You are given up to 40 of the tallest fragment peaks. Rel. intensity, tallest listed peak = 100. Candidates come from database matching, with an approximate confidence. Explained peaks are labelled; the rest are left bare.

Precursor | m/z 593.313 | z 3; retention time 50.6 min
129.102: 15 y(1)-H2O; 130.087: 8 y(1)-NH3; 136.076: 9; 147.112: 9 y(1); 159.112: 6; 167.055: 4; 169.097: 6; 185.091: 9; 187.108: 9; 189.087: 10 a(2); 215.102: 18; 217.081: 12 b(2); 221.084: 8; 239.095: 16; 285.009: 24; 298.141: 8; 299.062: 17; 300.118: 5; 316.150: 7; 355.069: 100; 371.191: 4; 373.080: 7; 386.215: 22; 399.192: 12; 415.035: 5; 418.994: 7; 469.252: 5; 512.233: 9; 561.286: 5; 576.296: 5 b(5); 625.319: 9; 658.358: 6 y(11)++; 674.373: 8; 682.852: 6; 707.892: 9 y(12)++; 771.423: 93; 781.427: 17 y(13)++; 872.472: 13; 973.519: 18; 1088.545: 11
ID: SEFVILRDEKWGGNK
Reliability: probable, 90%
Modified residues: none; Chemical formula: C80H124N22O24; Monoisotopic mass: 1776.9159 Da; Bonds covered: 5 of 14; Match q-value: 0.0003; Protein's organism: Mus musculus; Observed mass: 1776.917 Da; Stretches of unproven order: S1-E2, L6-N14
Likely co-fragmented peptide: VDTTPGEDLIK (2+), giving 215.102 is b(2), 316.150 is b(3), 674.373 is y(6), 771.423 is y(7), 872.472 is y(8), 973.519 is y(9), 1088.545 is y(10)

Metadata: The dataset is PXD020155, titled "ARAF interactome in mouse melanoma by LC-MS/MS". The sample was prepared from Mus musculus. Sample details: strain: NRAS-mutated mouse melanoma cells; material: cultured melanoma cells; medium: HAM F-12 with 10% fetal bovine serum; extract: anti-ARAF immunoprecipitation, on-bead tryptic digest. Digestion was done with trypsin. These are HCD spectra acquired on Q Exactive HF-X.